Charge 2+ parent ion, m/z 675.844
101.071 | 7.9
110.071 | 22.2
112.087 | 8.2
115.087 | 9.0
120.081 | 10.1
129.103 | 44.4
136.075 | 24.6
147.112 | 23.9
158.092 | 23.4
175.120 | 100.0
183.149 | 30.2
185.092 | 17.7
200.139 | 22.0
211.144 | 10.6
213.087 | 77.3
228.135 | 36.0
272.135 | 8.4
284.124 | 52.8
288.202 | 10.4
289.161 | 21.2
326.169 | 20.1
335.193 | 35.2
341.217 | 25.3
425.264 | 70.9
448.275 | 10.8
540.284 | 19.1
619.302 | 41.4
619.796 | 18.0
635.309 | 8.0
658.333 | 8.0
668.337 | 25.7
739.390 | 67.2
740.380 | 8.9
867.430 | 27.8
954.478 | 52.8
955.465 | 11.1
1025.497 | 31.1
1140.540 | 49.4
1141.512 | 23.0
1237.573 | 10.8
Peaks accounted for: y1 +R (175.120); y2 +L (288.202); y3 +H (425.264); y4 +D (540.284); y5 +Q (668.337); y6 +A (739.390); y7 +Q (867.430); y8 +S (954.478); y9 +A (1025.497); y10 +D (1140.540); y11 +P (1237.573); y11^2 (619.302); b2 +LP (211.144); b3 +D (326.169); y1-NH3 (158.092); a2 (183.149); int PD-CO (185.092); int PD (213.087); int PDA (284.124); imm(Q) (101.071); imm(H) (110.071); imm(R-NH3) (112.087)
Leading candidate: LPDASQAQDHLR
Posterior probability: 0.99
Next best: none close
PTMs: none
Monoisotopic mass: 1349.6688 Da
Matched intensity: 69%
Bond coverage: 11 of 11
Protein: Cytochrome c peroxidase, mitochondrial (ccp-1, Q7SDV9)
Species: Neurospora crassa
Order not fixed by the main ion series: none

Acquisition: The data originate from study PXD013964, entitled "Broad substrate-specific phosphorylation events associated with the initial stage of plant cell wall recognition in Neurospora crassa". This one is from Neurospora crassa. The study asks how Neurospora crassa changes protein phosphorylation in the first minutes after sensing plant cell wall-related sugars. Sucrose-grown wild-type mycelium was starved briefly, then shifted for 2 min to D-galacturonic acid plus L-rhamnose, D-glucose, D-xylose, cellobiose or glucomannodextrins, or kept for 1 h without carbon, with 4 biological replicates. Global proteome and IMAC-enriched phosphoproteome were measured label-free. Experimental condition: strain: FGSC 2489; genotype: wild type; medium: Vogel's salts, pre-grown on 2% sucrose; treatment: D-xylose; dose: 2 mM; time: 2 minute. Proteolytic enzyme: trypsin. The spectra were recorded on Q Exactive.